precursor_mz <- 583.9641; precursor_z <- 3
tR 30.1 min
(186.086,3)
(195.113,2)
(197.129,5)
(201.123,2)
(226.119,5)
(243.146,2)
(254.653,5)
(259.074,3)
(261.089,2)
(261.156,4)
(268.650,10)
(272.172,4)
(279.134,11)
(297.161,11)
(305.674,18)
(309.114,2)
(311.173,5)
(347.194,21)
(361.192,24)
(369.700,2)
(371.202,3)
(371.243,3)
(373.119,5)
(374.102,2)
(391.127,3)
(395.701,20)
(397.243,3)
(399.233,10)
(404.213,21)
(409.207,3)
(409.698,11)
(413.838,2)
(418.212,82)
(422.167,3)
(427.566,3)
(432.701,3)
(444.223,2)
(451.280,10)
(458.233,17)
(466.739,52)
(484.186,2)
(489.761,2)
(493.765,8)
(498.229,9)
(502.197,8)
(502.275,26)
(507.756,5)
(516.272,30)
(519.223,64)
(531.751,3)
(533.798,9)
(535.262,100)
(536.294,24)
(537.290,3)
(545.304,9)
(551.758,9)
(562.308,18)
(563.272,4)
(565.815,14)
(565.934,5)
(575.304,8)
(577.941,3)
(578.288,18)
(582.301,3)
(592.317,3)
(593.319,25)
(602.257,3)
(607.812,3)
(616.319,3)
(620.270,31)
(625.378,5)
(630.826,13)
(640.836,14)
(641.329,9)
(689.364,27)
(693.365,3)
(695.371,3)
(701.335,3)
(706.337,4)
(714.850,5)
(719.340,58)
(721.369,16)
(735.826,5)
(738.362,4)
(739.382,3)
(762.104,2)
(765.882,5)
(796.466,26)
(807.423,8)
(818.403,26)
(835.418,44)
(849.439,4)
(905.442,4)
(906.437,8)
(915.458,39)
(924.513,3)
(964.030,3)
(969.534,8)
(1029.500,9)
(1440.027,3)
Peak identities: 186.09 = int. GQ | 197.13 = int. PV | 201.12 = int. VT | 268.65 = b4++ | 297.16 = b5++ | 311.17 = int. NPV | 361.19 = b6++ | 371.24 = a3+ | 373.12 = int. PC[Carbamidomethyl]N[Deamidated] | 397.24 = int. PVVT | 399.23 = b3+ | 409.21 = b7-H2O++ | 409.70 = b7-NH3++ | 418.21 = b7++ | 422.17 = y3+ | 458.23 = y8++ | 466.74 = b8++ | 502.20 = y4-NH3+ | 507.76 = b9-NH3++ | 516.27 = b9++ | 519.22 = y4+ | 536.29 = b4+ | 565.82 = b10++ | 575.30 = b5-H2O+ | 578.29 = precursor-NH3+++ | 593.32 = b5+ | 602.26 = y5-H2O+ | 607.81 = b11-NH3++ | 620.27 = y5+ | 701.34 = y6-H2O+ | 719.34 = y6+ | 721.37 = b6+ | 807.42 = a7+ | 818.40 = y7+ | 835.42 = b7+ | 915.46 = y8+ | 1029.50 = y9+
Likeliest peptide: RELHGQNPVVTPC[Carbamidomethyl]N[Deamidated]K
P(correct): 0.99
Modified residues: carbamidomethylation on C13 and deamidation on N14
Molecular formula: C73H120N24O24S
Calculated monoisotopic mass: 1748.8628 Da
Intensity explained: 56%
Bond coverage: 10 of 14

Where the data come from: The origin of the sample is Homo sapiens. Experimental condition: run type: fraction series; material: cell lysate tryptic digest; method: 2D SCX-RP UHPLC-MS/MS, long gradients; fraction: SCX 100 mM salt step. The peptides come from proteins digested with trypsin. Fragmentation | HCD.